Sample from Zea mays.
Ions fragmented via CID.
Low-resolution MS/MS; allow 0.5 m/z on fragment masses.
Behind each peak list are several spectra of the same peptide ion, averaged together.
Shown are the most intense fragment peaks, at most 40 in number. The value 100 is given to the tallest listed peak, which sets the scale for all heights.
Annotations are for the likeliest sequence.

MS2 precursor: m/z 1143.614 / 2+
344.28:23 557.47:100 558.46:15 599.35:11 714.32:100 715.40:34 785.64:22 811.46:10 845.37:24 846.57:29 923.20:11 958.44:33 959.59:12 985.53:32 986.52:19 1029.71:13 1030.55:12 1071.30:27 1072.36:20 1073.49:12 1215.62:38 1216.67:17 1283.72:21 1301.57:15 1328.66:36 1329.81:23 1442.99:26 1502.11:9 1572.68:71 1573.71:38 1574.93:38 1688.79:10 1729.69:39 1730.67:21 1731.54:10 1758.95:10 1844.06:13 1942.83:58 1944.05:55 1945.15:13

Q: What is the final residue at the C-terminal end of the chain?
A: Arginine, R.

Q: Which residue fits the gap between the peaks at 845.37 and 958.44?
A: A difference of 113.07 is observed; it matches leucine or isoleucine (L/I), residue mass 113.08.

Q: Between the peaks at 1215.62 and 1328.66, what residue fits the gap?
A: Observed difference: 113.04. Matching residue: leucine or isoleucine (L/I). Residue mass: 113.08.

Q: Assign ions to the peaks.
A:
557.47: y5
785.64: y7
985.53: y9
1215.62: y11
1328.66: y12
1572.68: y14
1758.95: y16
1942.83: y18
344.28: b1
599.35: b4
714.32: b5
845.37: b6
958.44: b7
1071.30: b8
1301.57: b10
1729.69: b14
1283.72: b10-H2O
558.46: y5 M+1
715.40: b5 M+1
959.59: b7 M+1
986.52: y9 M+1
1072.36: b8 M+1
1216.67: y11 M+1
1329.81: y12 M+1
1573.71: y14 M+1
1730.67: b14 M+1

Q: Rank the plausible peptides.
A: [TMT6plex]-NPSADMLLTEAELDLGLVR
Confidence in the match: 0.99

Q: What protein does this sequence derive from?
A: Fructokinase-2 (FRK2, Q6XZ78), residues 123 to 141.